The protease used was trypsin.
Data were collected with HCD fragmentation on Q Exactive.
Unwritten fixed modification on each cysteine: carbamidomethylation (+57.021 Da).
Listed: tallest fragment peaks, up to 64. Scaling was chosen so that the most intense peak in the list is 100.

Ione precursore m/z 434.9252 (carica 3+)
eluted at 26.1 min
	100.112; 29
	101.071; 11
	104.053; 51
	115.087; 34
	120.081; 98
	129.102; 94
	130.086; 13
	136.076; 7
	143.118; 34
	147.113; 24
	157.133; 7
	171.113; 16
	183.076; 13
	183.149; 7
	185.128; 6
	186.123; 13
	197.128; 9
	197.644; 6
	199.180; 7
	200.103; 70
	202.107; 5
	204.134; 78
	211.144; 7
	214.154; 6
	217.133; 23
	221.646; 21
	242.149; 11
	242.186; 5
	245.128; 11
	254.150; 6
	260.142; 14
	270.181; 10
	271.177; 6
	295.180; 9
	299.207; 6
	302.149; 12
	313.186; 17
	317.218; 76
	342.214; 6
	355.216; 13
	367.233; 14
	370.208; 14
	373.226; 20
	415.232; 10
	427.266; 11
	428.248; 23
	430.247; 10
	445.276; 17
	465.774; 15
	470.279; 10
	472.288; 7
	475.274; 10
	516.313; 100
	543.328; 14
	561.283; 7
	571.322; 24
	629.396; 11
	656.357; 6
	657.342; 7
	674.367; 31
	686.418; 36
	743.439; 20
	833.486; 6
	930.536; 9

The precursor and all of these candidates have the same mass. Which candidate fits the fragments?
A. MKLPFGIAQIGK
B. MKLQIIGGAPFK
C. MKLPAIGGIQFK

A: MKLPFGIAQIGK. For the b and y ions, the match counts are 14 for A, 5 for B and 7 for C.

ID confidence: firm, 99%
Identified fragments: 147.113 is y1+, 204.134 is y2+, 317.218 is y3+, 445.276 is y4+, 516.313 is y5+, 629.396 is y6+, 686.418 is y7+, 833.486 is y8+, 930.536 is y9+, 465.774 is y9++, 260.142 is b2+, 373.226 is b3+, 470.279 is b4+, 674.367 is b6+, 129.102 is y1-H2O+, 130.086 is y1-NH3+, 186.123 is y2-H2O+, 299.207 is y3-H2O+, 427.266 is y4-H2O+, 428.248 is y4-NH3+, 355.216 is b3-H2O+, 656.357 is b6-H2O+, 657.342 is b6-NH3+, 143.118 is int. GI-CO, 157.133 is int. IA-CO, 171.113 is int. GI, 183.149 is int. LP-CO, 185.128 is int. IA, 200.103 is int. AQ, 211.144 is int. LP, 214.154 is int. QI-CO, 217.133 is int. PF-CO, 242.149 is int. QI, 242.186 is int. KL, 245.128 is int. PF, 302.149 is int. PFG, 313.186 is int. IAQ, 370.208 is int. GIAQ, 415.232 is int. LPFG, 101.071 is imm(Q), 104.053 is imm(M), 120.081 is imm(F)